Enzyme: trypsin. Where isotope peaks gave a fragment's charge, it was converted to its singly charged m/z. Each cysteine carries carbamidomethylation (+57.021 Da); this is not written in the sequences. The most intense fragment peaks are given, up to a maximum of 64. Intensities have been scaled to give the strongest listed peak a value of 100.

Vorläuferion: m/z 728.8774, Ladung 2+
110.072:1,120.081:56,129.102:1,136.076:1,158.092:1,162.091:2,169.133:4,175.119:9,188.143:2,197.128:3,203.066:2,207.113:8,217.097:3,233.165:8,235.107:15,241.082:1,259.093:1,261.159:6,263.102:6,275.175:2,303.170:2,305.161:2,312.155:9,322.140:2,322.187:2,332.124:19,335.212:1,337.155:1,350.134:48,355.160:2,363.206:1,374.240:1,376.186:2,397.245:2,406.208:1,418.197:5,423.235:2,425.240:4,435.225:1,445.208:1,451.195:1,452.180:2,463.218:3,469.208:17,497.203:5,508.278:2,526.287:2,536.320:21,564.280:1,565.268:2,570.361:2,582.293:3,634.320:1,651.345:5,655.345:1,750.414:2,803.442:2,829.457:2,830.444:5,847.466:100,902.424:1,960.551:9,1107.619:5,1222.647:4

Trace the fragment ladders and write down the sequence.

The precursor ion at m/z 728.8774 carries charge 2+, so its neutral mass is 1455.740 Da.

y fragments, read from the C-terminus, starting with one water and one proton (19.018):
y1 175.119: +156.101 = R
y2 322.187: +147.068 = F
y3 423.235: +101.048 = T
y4 536.320: +113.085 = L/I
y5 651.345: +115.025 = D
y6 750.414: +99.069 = V
y7 847.466: +97.052 = P
y8 960.551: +113.085 = L/I
y9 1107.619: +147.068 = F
y10 1222.647: +115.028 = D
From the last y ion to the whole peptide (MH+): 234.10 = a mass that would fit A + Y, or F + S, or H + P

The b series is read from the N-terminus and starts from a proton (1.007):
b2 235.107: +234.100 = a mass that would fit A + Y, or F + S, or H + P
b3 350.134: +115.027 = D
b4 497.203: +147.069 = F

So far the sequence reads {234.100}DFLPVDLTFR, with masses in place of the unread parts. Read L as L or I.

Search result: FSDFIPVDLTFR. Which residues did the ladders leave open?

234.100: FS, 234.100 by calculation
Its calculated mass is 1455.740 Da, and the precursor gives 1455.740.

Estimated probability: 0.99
Identified fragments: 175.119: y1, 322.187: y2, 423.235: y3, 536.320: y4, 651.345: y5, 750.414: y6, 847.466: y7, 960.551: y8, 1107.619: y9, 1222.647: y10, 655.345: y11^2+, 235.107: b2, 350.134: b3, 497.203: b4, 158.092: y1-17, 305.161: y2-17, 406.208: y3-17, 634.320: y5-17, 829.457: y7-18, 830.444: y7-17, 217.097: b2-18, 332.124: b3-18, 207.113: a2, 322.140: a3, 469.208: a4, 169.133: int PV-28, 197.128: int PV, 203.066: int SD, 233.165: int FI-28, 261.159: int FI, 263.102: int DF, 312.155: int PVD, 376.186: int DFI, 425.240: int IPVD, 463.218: int SDFI, 526.287: int PVDLT, 120.081: F immonium